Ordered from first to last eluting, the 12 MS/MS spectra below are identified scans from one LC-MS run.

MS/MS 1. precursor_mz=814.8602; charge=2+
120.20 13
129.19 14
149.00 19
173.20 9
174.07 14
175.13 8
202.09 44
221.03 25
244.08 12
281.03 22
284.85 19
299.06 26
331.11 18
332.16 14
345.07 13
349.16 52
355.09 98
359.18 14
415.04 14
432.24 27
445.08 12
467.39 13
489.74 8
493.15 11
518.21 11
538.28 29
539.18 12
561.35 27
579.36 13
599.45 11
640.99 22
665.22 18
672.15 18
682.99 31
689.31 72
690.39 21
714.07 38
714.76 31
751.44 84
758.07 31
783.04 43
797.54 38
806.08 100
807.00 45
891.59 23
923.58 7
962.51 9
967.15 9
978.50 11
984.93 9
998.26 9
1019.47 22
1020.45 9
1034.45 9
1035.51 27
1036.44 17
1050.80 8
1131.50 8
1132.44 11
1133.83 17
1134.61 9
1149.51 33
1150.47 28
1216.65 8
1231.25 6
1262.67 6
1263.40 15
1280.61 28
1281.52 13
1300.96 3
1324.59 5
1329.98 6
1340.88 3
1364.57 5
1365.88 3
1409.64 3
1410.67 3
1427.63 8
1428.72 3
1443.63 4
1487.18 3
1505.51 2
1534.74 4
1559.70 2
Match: NSFMNGSW[Oxidation]GAEERK [0.99]
Monoisotopic mass: 1627.7049 Da; Precursor error: +0.6 ppm; Bonds covered: 9 of 13; Residues the ladder does not order: S7-W8, G9-A10, E12-K14
Fragment annotation: y3 +ERK = 432.24, y4 +E = 561.35, y6 +GA = 689.31, y8 +SW[Oxidation] = 978.50, y8++ = 489.74, y9 +G = 1035.51, y9++ = 518.21, y10 +N = 1149.51, y11 +M = 1280.61, y11++ = 640.99, y12 +F = 1427.63, y12++ = 714.76, y13++ +S = 758.07, b2 +NS = 202.09, b3 +F = 349.16, y1-H2O = 129.19, y10-H2O = 1131.50, y11-H2O = 1262.67, y12-H2O = 1409.64, b3-H2O = 331.11, a2 = 174.07, precursor-H2O++ = 806.08, immonium F = 120.20, y6 iso1 = 690.39, y9 iso1 = 1036.44, y10 iso1 = 1150.47, y11 iso1 = 1281.52, y12 iso1 = 1428.72

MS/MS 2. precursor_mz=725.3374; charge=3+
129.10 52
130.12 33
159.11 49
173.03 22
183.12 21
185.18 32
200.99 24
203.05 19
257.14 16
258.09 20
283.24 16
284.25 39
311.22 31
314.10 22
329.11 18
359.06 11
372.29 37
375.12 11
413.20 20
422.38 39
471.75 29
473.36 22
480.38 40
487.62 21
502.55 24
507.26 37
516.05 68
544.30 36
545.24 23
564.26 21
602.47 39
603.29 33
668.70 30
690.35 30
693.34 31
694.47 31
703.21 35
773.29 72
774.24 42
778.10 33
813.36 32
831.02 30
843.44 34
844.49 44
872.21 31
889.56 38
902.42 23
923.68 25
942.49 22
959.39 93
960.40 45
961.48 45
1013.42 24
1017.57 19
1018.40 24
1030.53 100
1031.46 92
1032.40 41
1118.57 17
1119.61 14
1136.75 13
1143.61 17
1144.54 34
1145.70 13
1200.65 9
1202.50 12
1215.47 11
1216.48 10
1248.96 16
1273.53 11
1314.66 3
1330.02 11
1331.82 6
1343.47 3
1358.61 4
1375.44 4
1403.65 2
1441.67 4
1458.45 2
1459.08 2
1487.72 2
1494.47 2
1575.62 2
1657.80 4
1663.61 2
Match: EAQKYPNAELAWCQEEHK [0.90]
Fragment annotation: y2 +HK = 284.25, y3 +E = 413.20, y6 +CQE = 773.29, y7 +W = 959.39, y7++ = 480.38, y8 +A = 1030.53, y9 +L = 1143.61, y11 +AE = 1343.47, y13++ +PN = 778.10, y15++ +KY = 923.68, b2 +EA = 200.99, b3 +Q = 329.11, b6++ +KYP = 359.06, b8 +NA = 902.42, b10 +EL = 1144.54, b11 +A = 1215.47, y1-H2O = 129.10, b2-H2O = 183.12, b7-H2O = 813.36, b9-H2O++ = 507.26, b13-NH3 = 1487.72, a2 = 173.03, b9++ or y8++ = 516.05, y8-NH3 or b9-H2O = 1013.42, immonium W = 159.11, y6 iso1 = 774.24, y7 iso1 = 960.40, b10 iso1 = 1145.70, b11 iso1 = 1216.48

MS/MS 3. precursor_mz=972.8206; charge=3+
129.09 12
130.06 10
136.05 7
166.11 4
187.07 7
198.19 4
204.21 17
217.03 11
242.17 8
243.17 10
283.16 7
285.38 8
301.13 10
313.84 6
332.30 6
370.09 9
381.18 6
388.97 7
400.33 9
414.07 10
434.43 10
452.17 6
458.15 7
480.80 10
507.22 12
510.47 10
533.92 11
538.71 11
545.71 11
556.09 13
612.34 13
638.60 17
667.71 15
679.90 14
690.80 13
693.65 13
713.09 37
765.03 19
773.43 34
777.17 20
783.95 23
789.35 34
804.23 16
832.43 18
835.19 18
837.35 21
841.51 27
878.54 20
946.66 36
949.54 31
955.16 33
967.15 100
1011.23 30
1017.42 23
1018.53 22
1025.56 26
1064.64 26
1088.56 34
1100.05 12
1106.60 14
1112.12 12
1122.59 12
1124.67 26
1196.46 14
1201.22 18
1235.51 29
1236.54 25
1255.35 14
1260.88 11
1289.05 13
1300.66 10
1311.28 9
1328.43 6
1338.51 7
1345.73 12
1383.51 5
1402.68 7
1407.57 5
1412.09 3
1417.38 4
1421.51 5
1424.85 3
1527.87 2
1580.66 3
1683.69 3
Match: INGLENRVEVGKDQEFAIDTNGAGGQGK [0.99]
Monoisotopic mass: 2915.4373 Da; Precursor error: +0.9 ppm; Bonds covered: 13 of 27; Residues the ladder does not order: N2-V8, G11-K12, I18-D19, T20-G25, G27-K28
Fragment annotation: y2 +GK = 204.21, y3 +Q = 332.30, y9 = 789.35, y11 +ID = 1017.42, y12 +A = 1088.56, y13 +F = 1235.51, y16++ +DQE = 804.23, y19++ +VGK = 946.66, y20++ +E = 1011.23, y27++ = 1402.68, b9 = 1025.56, b10 +V = 1124.67, b13 +GKD = 1424.85, b13++ = 713.09, b14++ +Q = 777.17, b15++ +E = 841.51, b19++ = 1064.64, y1-H2O = 129.09, y2-NH3 = 187.07, b4-NH3 = 381.18, b15-H2O++ = 832.43, b8-H2O or y25+++ = 878.54, precursor-H2O+++ = 967.15, y13 iso1 = 1236.54

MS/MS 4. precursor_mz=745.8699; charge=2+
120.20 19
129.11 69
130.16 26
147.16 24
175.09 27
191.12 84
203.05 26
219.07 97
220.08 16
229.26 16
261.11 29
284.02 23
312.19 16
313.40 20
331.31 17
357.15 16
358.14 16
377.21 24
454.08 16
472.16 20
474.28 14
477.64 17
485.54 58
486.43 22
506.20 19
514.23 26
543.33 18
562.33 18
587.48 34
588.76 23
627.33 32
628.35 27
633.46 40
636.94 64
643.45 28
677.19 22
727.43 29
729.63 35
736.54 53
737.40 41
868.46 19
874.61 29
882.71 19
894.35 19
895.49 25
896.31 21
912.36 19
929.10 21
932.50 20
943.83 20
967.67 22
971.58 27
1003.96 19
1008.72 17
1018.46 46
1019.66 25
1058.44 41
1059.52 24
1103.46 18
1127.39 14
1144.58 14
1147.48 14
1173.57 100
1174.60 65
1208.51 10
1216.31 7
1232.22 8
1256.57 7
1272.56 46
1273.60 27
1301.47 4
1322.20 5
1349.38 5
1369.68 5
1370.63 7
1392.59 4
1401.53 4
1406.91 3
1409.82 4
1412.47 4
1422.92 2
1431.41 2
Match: AFVDSCLQLHETK [0.90]
Fragment annotation: y1 +K = 147.16, y3 +ET = 377.21, y4 +H = 514.23, y5 +L = 627.33, y7 +LQ = 868.46, y8 +C = 971.58, y9 +S = 1058.44, y10 +D = 1173.57, y10++ = 587.48, y11 +V = 1272.56, y11++ = 636.94, b2 +AF = 219.07, y1-H2O = 129.11, y12-H2O = 1401.53, a2 = 191.12, precursor-H2O++ = 736.54, immonium F = 120.20, y9 iso1 = 1059.52, y10 iso1 = 1174.60, y11 iso1 = 1273.60

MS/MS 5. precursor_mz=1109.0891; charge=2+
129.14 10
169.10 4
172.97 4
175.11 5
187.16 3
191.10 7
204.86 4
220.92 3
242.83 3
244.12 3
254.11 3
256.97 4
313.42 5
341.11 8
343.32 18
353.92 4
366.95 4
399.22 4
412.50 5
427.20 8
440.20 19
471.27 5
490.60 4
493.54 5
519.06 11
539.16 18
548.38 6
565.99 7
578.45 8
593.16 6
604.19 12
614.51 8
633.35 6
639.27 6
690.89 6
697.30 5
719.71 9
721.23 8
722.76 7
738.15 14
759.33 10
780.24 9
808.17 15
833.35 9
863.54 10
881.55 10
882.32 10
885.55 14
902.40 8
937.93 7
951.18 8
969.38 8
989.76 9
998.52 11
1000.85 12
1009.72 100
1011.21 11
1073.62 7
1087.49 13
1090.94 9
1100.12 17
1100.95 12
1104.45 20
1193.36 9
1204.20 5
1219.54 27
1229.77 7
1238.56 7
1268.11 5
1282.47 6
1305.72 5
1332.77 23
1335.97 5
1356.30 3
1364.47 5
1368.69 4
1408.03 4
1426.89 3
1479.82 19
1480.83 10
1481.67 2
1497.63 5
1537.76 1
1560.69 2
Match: AKPNEVVFLDDFGSNLKPAR [0.99]
Monoisotopic mass: 2216.1590 Da; Precursor error: +2.1 ppm; Bonds covered: 11 of 19; Residues the ladder does not order: P3-V6, F12-L16, P18-A19
Fragment annotation: y1 +R = 175.11, y3 +PA = 343.32, y4 +K = 471.27, y9 = 989.76, y10 +D = 1104.45, y11 +D = 1219.54, y12 +L = 1332.77, y13 +F = 1479.82, y18++ = 1009.72, y19++ +K = 1073.62, b6 = 639.27, b7 +V = 738.15, b8 +F = 885.55, b9 +L = 998.52, y10-NH3 = 1087.49, y14-H2O = 1560.69, b7-NH3 = 721.23, precursor-H2O++ = 1100.12, y13 iso1 = 1480.83

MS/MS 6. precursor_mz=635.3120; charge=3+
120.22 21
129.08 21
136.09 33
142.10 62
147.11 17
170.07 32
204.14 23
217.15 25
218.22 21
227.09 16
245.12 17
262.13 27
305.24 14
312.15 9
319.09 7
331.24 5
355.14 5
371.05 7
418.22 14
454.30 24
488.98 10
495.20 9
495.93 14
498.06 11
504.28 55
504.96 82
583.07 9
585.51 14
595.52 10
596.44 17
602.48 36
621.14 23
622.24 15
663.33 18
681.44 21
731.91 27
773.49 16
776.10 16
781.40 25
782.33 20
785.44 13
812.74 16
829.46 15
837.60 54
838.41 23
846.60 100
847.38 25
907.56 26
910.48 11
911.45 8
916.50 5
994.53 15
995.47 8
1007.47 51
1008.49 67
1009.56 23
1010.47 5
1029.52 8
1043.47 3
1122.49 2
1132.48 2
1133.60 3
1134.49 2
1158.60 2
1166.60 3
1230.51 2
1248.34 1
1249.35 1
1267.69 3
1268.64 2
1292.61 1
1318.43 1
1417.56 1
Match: AGAGPSPAGDDVTFPEFLR [0.90]
Monoisotopic mass: 1902.9112 Da; Precursor error: +1.6 ppm; Bonds covered: 7 of 18; Residues the ladder does not order: A1-G2, A3-P5, S6-A8, G9-D10, T13-F14, P15-R19
Fragment annotation: y5++ = 331.24, y8 +VTF = 1008.49, y8++ = 504.96, y14++ = 776.10, b2 +AG = 129.08, b8++ = 305.24, b10 +GD = 781.40, b12++ +DV = 498.06, y3-NH3 = 418.22, immonium F = 120.22, y8 iso1 = 1009.56

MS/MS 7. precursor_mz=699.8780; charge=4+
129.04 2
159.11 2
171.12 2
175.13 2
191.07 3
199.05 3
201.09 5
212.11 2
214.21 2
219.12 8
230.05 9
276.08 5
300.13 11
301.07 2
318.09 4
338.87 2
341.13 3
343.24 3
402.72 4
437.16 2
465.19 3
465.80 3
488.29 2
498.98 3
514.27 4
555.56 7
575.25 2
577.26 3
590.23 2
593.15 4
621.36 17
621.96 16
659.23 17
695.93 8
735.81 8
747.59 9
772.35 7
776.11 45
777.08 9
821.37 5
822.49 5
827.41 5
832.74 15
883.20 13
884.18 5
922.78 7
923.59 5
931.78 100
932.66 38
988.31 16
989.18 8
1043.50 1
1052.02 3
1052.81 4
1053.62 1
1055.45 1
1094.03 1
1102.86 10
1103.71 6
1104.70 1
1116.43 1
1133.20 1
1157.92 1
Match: MSVFQTQLPTLGVGALKPREEPNQR [0.99]
Monoisotopic mass: 2795.4752 Da; Precursor error: +2.7 ppm; Bonds covered: 15 of 24; Residues the ladder does not order: M1-S2, V13-L16, K17-R19, P22-Q24
Fragment annotation: y1 +R = 175.13, y4 +PNQ = 514.27, y6 +EE = 772.35, y9++ +KPR = 577.26, y13++ = 747.59, y14++ +G = 776.11, y15++ +L = 832.74, y16++ +T = 883.20, y17++ +P = 931.78, y17+++ = 621.36, y18++ +L = 988.31, y18+++ = 659.23, y19++ +Q = 1052.02, y20++ +T = 1102.86, b2 +MS = 219.12, b3 +V = 318.09, b4 +F = 465.19, b5 +Q = 593.15, b2-H2O = 201.09, b3-H2O = 300.13, a2 = 191.07

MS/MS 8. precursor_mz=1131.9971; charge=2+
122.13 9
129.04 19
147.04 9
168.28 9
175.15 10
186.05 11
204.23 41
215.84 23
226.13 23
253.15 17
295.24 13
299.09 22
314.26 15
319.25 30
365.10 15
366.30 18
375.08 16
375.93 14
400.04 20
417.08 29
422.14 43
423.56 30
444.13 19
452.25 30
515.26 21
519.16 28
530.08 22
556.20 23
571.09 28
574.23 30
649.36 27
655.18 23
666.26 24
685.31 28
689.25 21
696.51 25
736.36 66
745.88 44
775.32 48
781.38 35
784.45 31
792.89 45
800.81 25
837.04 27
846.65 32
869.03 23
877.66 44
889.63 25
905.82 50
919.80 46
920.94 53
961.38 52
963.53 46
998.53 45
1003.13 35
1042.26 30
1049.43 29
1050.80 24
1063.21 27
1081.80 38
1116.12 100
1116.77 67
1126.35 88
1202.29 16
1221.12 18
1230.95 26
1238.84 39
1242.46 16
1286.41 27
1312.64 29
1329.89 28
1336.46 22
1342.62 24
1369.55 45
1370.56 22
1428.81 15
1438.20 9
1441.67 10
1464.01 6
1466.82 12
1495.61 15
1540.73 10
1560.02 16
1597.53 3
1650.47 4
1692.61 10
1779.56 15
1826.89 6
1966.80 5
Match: TGGTYGEDLGADYNLSQVCDGK [0.90]
Fragment annotation: y1 +K = 147.04, y2 +G = 204.23, y3 +D = 319.25, y4 +C = 422.14, y6 +QV = 649.36, y7 +S = 736.36, y9 +NL = 963.53, y10 +Y = 1126.35, y12 +AD = 1312.64, y13 +G = 1369.55, y13++ = 685.31, y21++ = 1081.80, b7 = 666.26, b8 +D = 781.38, y1-H2O = 129.04, y2-H2O = 186.05, b4-H2O = 299.09, b6-H2O = 519.16, a5 = 452.25, y13 iso1 = 1370.56

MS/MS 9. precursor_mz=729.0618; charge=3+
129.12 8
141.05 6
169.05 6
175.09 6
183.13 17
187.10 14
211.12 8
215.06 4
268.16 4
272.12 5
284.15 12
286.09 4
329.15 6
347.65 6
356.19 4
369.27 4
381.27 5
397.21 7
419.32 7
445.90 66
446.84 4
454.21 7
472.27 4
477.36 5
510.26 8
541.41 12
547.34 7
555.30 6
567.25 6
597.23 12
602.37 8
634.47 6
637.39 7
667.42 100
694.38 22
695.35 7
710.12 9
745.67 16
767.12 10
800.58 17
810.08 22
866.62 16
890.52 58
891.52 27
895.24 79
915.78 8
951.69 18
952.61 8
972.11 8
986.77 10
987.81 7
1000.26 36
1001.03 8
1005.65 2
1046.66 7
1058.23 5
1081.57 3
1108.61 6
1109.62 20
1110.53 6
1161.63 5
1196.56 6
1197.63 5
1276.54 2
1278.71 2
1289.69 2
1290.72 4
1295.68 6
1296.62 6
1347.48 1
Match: ADPLGLEAEKDGVPVFKFPR [0.99]
Monoisotopic mass: 2184.1579 Da; Precursor error: +2.6 ppm; Bonds covered: 17 of 19; Residues the ladder does not order: A1-D2, P14-V15
Fragment annotation: y1 +R = 175.09, y2 +P = 272.12, y3 +F = 419.32, y4 +K = 547.34, y5 +F = 694.38, y7 +PV = 890.52, y7++ = 445.90, y9 +GV = 1046.66, y10 +D = 1161.63, y11 +K = 1289.69, y12++ +E = 710.12, y13++ +A = 745.67, y14++ +E = 810.08, y15++ +L = 866.62, y16++ +G = 895.24, y16+++ = 597.23, y17++ +L = 951.69, y18++ +P = 1000.26, y18+++ = 667.42, b2 +AD = 187.10, b3 +P = 284.15, b4 +L = 397.21, b5 +G = 454.21, b6 +L = 567.25, b12 = 1196.56, b13 +V = 1295.68, b2-H2O = 169.05, y5 iso1 = 695.35, y7 iso1 = 891.52, b12 iso1 = 1197.63

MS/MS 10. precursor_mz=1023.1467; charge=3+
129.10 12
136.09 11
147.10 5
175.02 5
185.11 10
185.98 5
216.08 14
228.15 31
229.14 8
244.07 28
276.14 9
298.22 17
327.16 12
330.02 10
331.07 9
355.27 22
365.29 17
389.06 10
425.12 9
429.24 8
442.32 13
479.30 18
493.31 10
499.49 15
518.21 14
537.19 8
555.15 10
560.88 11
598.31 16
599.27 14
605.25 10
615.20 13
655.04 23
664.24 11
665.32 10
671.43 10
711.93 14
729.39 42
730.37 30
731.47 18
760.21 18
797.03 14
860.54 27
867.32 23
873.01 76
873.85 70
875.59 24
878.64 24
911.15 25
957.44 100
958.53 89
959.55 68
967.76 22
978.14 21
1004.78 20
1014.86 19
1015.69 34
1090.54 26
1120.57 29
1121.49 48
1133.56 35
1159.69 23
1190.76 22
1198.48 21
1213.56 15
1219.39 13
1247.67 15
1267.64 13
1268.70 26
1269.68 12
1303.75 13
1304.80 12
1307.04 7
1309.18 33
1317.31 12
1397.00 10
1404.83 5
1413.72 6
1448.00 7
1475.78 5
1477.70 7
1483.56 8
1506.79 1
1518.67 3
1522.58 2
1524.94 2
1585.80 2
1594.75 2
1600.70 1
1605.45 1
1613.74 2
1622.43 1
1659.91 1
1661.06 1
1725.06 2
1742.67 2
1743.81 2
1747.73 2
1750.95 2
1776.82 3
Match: VQVSQEGQQNVQMESQFYPMPNEITR [0.99]
Monoisotopic mass: 3066.4175 Da; Precursor error: +0.2 ppm; Bonds covered: 13 of 25; Residues the ladder does not order: V1-Q2, S4-E6, G7-Q12, M13-E14, S15-Q16, P21-N22, E23-I24
Fragment annotation: y1 +R = 175.02, y2 +T = 276.14, y4 +EI = 518.21, y6 +PN = 729.39, y7 +M = 860.54, y8 +P = 957.44, y8++ = 479.30, y9 +Y = 1120.57, y9++ = 560.88, y10 +F = 1267.64, y14 = 1742.67, b2 +VQ = 228.15, b3 +V = 327.16, b6 +SQE = 671.43, b14 = 1585.80, b24++ = 1397.00, y25-H2O++ = 1475.78, immonium Y = 136.09, y14 iso1 = 1743.81

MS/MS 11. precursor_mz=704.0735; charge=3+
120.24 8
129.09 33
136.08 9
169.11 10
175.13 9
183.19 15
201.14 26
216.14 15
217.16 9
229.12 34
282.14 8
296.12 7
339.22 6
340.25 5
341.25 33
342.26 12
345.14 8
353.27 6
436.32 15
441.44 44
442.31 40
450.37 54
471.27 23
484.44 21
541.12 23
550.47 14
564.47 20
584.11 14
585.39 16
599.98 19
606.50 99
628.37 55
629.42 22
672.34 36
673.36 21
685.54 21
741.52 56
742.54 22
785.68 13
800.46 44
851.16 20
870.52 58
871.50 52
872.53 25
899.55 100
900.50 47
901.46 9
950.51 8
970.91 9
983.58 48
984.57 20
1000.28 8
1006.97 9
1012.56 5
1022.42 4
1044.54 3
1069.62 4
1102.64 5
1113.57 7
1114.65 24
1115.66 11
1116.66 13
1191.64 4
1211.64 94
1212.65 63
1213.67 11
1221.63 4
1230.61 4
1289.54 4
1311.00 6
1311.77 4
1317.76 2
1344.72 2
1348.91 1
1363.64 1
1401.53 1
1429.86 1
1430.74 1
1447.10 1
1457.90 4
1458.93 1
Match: RDVITSKVPMLELSVPGIR [0.99]
Monoisotopic mass: 2109.1980 Da; Precursor error: +0.3 ppm; Bonds covered: 13 of 18; Residues the ladder does not order: R1-T5, G17-I18
Fragment annotation: y1 +R = 175.13, y3 +GI = 345.14, y4 +P = 442.31, y6 +SV = 628.37, y7 +L = 741.52, y8 +E = 870.52, y9 +L = 983.58, y10 +M = 1114.65, y11 +P = 1211.64, y11++ = 606.50, b5 = 585.39, b6 +S = 672.34, b7 +K = 800.46, b8 +V = 899.55, b8++ = 450.37, b10++ +PM = 564.47, b12++ +LE = 685.54, b14++ +LS = 785.68, b3-H2O = 353.27, a1 = 129.09, y6 iso1 = 629.42, y7 iso1 = 742.54, b8 iso1 = 900.50, y9 iso1 = 984.57, y10 iso1 = 1115.66, y11 iso1 = 1212.65

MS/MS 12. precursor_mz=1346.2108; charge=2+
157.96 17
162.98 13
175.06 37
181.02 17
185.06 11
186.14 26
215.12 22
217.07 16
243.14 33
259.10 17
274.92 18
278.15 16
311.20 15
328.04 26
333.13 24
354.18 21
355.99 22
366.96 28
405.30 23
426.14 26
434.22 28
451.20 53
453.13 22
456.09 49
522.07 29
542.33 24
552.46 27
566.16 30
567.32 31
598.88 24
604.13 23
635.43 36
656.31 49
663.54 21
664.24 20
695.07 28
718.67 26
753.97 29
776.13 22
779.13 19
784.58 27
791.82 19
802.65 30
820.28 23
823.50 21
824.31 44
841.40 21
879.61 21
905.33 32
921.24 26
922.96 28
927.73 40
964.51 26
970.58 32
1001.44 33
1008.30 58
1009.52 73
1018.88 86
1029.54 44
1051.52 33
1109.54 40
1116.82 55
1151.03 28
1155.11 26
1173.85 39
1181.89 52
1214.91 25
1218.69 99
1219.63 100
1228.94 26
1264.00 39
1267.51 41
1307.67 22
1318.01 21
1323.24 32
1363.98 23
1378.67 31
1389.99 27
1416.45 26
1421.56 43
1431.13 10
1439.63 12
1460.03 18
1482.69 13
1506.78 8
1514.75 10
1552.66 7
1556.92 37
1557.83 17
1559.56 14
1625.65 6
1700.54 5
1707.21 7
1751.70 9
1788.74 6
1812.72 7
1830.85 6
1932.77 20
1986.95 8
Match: NVNQLSPDGPLPQLPLPYINSSATR [0.90]
Monoisotopic mass: 2690.4028 Da; Precursor error: +1.6 ppm; Bonds covered: 9 of 24; Residues the ladder does not order: N1-N3, L5-S6, P7-L11, P12-L14, P15-L16, P17-I19, N20-S21, S22-T24
Fragment annotation: y1 +R = 175.06, y4 +SAT = 434.22, y6 +NS = 635.43, y9 +PYI = 1008.30, y11 +PL = 1218.69, y14 +PQL = 1556.92, y14++ = 779.13, y19++ = 1018.88, b3 +NVN = 328.04, b4 +Q = 456.09, b6 +LS = 656.31, y2-NH3 = 259.10, b3-NH3 = 311.20, b15-H2O = 1552.66, a2 = 186.14, y14 iso1 = 1557.83

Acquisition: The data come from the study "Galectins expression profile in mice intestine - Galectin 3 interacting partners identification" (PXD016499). The sample was obtained from Mus musculus. Recorded for this sample: strain: C57BL/6; material: jejunum enterocytes. Cleaved with trypsin. Tandem mass spectra were obtained by HCD. MS2 resolution: low (0.5 m/z tolerance).